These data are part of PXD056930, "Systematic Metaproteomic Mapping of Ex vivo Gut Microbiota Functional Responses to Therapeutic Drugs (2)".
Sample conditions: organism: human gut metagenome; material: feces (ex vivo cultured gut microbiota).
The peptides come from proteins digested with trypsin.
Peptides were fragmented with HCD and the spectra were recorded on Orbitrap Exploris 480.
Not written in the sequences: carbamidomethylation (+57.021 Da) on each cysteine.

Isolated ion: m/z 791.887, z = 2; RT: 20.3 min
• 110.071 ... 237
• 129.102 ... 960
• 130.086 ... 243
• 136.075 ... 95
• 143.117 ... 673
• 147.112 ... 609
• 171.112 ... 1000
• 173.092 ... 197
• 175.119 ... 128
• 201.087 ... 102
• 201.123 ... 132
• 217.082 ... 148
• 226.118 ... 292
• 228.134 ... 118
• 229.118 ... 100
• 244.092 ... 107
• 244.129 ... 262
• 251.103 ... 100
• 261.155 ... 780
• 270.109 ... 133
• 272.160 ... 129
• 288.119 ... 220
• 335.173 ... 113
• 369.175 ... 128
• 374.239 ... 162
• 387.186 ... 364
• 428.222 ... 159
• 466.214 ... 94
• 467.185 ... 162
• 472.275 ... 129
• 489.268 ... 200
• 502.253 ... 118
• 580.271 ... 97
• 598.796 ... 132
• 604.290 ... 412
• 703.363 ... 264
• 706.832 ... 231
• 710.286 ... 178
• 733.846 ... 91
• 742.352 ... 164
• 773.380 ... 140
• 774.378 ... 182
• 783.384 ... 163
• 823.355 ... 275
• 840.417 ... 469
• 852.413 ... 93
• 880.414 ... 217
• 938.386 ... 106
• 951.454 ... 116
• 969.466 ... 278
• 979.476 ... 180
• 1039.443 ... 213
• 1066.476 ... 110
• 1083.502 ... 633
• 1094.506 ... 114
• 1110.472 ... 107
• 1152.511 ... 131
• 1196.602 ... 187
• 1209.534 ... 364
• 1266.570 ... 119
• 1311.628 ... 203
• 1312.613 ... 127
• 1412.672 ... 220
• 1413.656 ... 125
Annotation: 147.112 [y1 +K], 261.155 [y2 +N], 374.239 [y3 +I], 489.268 [y4 +D], 604.290 [y5 +D], 703.363 [y6 +V], 840.417 [y7 +H], 969.466 [y8 +E], 1083.502 [y9 +N], 1196.602 [y10 +I], 598.796 [y10(2+)], 1311.628 [y11 +D], 1412.672 [y12 +T], 706.832 [y12(2+)], 742.352 [y13(2+) +A], 171.112 [b2 +VA], 272.160 [b3 +T], 387.186 [b4 +D], 880.414 [b8], 979.476 [b9 +V], 1094.506 [b10 +D], 1209.534 [b11 +D], 129.102 [y1-H2O], 130.086 [y1-NH3], 244.129 [y2-NH3], 951.454 [y8-H2O], 1066.476 [y9-NH3], 733.846 [y13-NH3(2+)], 369.175 [b4-H2O], 143.117 [a2], 852.413 [a8], 783.384 [prec-NH3(2+)], 173.092 [AT internal], 201.123 [DI-CO internal], 217.082 [TD internal], 228.134 [IN internal], 229.118 [DI internal], 244.092 [NE internal], 270.109 [ATD-H2O internal], 288.119 [ATD internal], 467.185 [HVDD internal], 110.071 [H immonium]
Suggested sequence: VATDINEHVDDINK (99%)
Formula: C66H107N19O26 | Calculated monoisotopic mass: 1581.7635 Da | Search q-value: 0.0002